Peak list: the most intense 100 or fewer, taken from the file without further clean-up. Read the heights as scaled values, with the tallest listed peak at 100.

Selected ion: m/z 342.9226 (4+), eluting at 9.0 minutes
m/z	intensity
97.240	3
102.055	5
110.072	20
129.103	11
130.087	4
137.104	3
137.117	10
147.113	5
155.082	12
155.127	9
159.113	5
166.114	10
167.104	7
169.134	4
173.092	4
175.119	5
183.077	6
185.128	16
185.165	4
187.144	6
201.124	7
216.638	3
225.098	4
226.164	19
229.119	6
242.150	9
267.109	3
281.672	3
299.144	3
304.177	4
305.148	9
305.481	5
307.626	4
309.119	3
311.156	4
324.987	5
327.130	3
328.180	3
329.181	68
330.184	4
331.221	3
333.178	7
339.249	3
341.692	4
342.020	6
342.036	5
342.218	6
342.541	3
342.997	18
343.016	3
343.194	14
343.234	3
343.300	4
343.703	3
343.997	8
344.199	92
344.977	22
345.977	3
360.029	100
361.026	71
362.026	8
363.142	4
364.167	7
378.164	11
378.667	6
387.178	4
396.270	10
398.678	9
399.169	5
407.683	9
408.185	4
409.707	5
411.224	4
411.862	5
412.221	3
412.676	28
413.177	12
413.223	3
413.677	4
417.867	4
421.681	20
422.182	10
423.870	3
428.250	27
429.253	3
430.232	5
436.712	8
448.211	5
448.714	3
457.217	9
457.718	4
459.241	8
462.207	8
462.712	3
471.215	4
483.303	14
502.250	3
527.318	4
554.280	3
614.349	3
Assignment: VEHHDHSVVSGR(+10.01) (99%)
Modifications: a heavy SILAC label on R12
Calculated monoisotopic mass: 1367.6570 Da
Mass error: +3.1 ppm
Peak assignments:
  102.055 immonium E
  110.072 immonium H
  185.128 y1+
  201.124 a2+
  229.119 b2+
  242.150 y2+
  329.181 y3+
  330.184 y3+ 13C
  378.164 b6++
  378.667 b6++ 13C
  411.224 y4-NH3+
  412.676 b7-H2O++
  413.177 b7-H2O++ 13C
  413.677 b7-H2O++ 13C2
  421.681 b7++
  422.182 b7++ 13C
  423.870 y11+++
  428.250 y4+
  429.253 y4+ 13C
  462.207 b8-H2O++
  462.712 b8-H2O++ 13C
  471.215 b8++
  502.250 y9++
  527.318 y5+
  614.349 y6+

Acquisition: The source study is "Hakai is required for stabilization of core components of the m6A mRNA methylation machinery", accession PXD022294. organism=Drosophila melanogaster. The protein sample was treated with trypsin for digestion. Peptides were fragmented with HCD and the spectra were recorded on Q Exactive Plus.